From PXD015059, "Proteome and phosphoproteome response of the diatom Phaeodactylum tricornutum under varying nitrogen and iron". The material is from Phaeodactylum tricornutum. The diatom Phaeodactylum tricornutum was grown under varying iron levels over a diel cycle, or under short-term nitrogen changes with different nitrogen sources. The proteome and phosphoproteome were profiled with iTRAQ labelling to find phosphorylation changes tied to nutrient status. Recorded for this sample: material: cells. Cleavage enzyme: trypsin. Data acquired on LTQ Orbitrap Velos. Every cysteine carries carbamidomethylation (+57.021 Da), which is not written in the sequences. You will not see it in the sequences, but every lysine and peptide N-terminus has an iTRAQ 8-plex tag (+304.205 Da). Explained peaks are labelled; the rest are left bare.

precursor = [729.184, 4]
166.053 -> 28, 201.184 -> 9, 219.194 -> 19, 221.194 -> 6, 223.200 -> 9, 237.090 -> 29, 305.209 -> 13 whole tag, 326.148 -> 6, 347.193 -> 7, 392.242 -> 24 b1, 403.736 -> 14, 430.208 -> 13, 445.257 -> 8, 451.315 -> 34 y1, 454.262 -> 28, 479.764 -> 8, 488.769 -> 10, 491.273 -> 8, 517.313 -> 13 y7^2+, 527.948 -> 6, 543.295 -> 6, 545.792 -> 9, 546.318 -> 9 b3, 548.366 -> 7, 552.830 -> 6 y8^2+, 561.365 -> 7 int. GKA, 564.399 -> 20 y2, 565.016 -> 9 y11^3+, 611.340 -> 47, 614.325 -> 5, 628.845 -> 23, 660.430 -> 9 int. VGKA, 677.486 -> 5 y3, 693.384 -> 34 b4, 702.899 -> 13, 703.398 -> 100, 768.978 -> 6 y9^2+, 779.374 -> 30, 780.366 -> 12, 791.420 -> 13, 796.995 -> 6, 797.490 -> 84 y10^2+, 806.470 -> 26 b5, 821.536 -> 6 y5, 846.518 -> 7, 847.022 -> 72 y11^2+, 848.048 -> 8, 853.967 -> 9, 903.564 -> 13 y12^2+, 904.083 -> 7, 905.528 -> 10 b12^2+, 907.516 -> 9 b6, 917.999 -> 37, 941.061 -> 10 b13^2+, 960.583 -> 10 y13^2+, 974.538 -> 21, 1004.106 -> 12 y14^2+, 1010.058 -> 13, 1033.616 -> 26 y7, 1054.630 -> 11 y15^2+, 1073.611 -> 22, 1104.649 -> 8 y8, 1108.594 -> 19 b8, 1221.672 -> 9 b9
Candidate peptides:
1) SPGFITSNLVGKAPDGSLIK (99%)
Mods: only the fixed ones | Elemental formula: C111[13C]21H221N32[15N]3O37 | Calculated monoisotopic mass: 2912.7103 Da | Share of listed intensity explained: 46% | Cleavages seen: 16 of 19 | Protein's organism: Phaeodactylum tricornutum | Stretches of unproven order: P2-G3, P14-D15, G16-S17